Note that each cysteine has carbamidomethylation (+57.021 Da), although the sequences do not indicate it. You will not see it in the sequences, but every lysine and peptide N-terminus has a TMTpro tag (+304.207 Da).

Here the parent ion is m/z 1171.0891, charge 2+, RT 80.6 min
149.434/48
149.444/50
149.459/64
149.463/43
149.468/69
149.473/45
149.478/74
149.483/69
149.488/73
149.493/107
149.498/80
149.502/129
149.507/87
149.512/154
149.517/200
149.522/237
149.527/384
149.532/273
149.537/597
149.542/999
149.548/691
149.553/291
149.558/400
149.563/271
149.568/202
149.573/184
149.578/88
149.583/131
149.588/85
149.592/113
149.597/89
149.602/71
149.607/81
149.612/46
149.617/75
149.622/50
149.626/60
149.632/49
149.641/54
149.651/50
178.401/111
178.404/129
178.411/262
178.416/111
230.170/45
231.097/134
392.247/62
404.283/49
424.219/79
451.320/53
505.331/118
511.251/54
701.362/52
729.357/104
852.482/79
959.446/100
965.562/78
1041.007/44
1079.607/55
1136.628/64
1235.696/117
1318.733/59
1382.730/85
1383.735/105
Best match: SLPSYLNGVM(+15.99)PPTQSFAPD
Match confidence: fairly confident
Elemental formula: C99[13C]7H162N22[15N]2O33S
Calculated monoisotopic mass: 2340.1632 Da
Cleavages seen: 9 of 18
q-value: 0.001
Protein: ERBB receptor feedback inhibitor 1 (ERRFI1, Q9UJM3)
Protein positions: 337-355
Specificity: one end was not made by the enzyme
Order taken from the database: P3-Y5, P11-A17, P18-D19
Labelled peaks:
- 231.097: y2
- 959.446: y9
- 392.247: b1
- 505.331: b2
- 852.482: b5
- 965.562: b6
- 1079.607: b7
- 1136.628: b8
- 1235.696: b9
- 1382.730: b10
- 1318.733: b10-CH4SO
- 1383.735: b10 M+1

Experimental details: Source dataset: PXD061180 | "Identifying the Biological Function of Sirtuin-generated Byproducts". Sample organism: Homo sapiens. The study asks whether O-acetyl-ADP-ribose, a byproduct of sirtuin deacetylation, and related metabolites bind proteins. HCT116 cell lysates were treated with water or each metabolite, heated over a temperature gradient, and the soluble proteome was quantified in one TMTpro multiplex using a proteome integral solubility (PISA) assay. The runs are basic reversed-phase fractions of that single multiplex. Conditions of this sample: strain: HCT116; material: cell lysate; extract: soluble fraction after 48-58 °C heat gradient; multiplexed treatments: water control, O-acetyl-ADP-ribose, ADP-ribose, nicotinamide, NAD, AMP (1 mM each). The peptides result from digestion with trypsin. MS instrument: Orbitrap Fusion Lumos | fragmentation: HCD.